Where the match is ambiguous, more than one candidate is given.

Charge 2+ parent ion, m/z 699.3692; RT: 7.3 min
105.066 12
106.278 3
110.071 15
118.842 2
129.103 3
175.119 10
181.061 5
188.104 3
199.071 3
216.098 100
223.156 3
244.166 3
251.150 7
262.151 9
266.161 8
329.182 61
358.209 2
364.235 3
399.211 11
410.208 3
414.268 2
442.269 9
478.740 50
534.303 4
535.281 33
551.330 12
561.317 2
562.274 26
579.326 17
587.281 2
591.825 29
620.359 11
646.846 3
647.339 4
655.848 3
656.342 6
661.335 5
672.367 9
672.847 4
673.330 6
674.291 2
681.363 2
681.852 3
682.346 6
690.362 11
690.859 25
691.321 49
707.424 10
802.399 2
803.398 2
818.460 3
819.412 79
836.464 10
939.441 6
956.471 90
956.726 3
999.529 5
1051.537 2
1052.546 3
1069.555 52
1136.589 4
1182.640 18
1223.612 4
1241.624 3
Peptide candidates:
- SQILHKEYHSR 0.50
- SQLLHKEYHSR 0.50
These differ only by I and L, which have the same mass.
Assignments (best match):
y1 175.119
y2 262.151
y3 399.211
y4 562.274
y5 691.321
y6 819.412
y6++ 410.208
y7 956.471
y7++ 478.740
y8 1069.555
y8++ 535.281
y9 1182.640
y9++ 591.825
y10++ 655.848
b2 216.098
b3 329.182
b4 442.269
b5 579.326
b6 707.424
b7 836.464
b8 999.529
b9 1136.589
b10 1223.612
y5-NH3 674.291
y7-NH3 939.441
y8-H2O 1051.537
y10-H2O++ 646.846
y10-NH3++ 647.339
b2-NH3 199.071
b5-H2O 561.317
b7-H2O 818.460
a2 188.104
a5 551.330
precursor-H2O++ 690.362
precursor-NH3++ 690.859
internal LH-CO 223.156
internal LH 251.150
internal HK 266.161
internal ILH 364.235
immonium H 110.071

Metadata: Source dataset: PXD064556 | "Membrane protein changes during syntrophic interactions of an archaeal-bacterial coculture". The study covers Nitratidesulfovibrio vulgaris str. Hildenborough and Methanococcus maripaludis S2. Sample conditions: treatment: monoculture; material: whole cells; medium: CCMA medium, anaerobic, 37 °C; time: stationary phase. Proteolysis: trypsin. Spectra were recorded on Orbitrap Exploris 480 using HCD fragmentation.